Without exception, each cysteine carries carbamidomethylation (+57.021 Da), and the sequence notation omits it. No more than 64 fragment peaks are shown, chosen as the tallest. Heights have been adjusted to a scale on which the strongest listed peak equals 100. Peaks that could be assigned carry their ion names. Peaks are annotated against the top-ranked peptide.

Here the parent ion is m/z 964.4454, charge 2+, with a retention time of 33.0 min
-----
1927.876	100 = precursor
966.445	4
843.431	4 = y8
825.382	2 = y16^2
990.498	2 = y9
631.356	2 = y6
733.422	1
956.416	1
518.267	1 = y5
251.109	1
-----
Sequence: MFCGGAGEKFPDIANASR (strong, 90%)
Mods: only the fixed ones
Formula: C82H126N24O26S2
Error: +2.4 ppm
Intensity explained: 93%
Backbone bonds with an ion: 5 of 17
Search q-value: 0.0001
From protein: Phosphate-binding protein (CCNA_01583, A0A0H3C9T4)

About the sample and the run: Sample: Caulobacter vibrioides NA1000. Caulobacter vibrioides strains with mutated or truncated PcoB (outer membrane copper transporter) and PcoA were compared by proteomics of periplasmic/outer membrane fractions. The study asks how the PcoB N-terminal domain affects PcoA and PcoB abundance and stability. Recorded for this sample: strain: NA1000; medium: PYE. Proteins were digested with trypsin. MS instrument: timsTOF Pro.